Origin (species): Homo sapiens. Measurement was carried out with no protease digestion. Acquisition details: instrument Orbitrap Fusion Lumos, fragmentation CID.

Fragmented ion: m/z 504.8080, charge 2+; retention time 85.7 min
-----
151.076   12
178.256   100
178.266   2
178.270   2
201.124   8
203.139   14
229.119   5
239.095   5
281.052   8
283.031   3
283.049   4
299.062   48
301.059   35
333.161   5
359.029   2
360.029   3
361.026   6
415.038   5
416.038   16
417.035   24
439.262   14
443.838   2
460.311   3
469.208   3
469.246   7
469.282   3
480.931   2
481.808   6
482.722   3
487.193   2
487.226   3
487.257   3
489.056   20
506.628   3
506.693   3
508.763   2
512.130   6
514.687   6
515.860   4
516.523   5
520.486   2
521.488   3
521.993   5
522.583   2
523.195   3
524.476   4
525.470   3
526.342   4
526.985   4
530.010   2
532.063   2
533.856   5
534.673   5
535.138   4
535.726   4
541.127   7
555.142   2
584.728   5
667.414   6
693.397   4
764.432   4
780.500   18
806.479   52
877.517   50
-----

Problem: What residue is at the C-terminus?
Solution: L/I, leucine or isoleucine.

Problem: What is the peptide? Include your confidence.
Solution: DIITHILAL
Reliability: near certain
Alternatives: none in contention

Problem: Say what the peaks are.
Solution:
m/z 201.12: a2
m/z 203.14: y2
m/z 229.12: b2
m/z 439.26: b8++
m/z 667.41: y6
m/z 693.40: b6
m/z 780.50: y7
m/z 806.48: b7
m/z 877.52: b8

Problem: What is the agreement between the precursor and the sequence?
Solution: Against the calculated m/z of 504.8080, the error is -0.1 ppm.

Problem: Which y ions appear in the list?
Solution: y2, y6 and y7.

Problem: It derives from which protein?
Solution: MTRF1L release factor glutamine methyltransferase (HEMK1, Q9Y5R4), residues 272 to 280.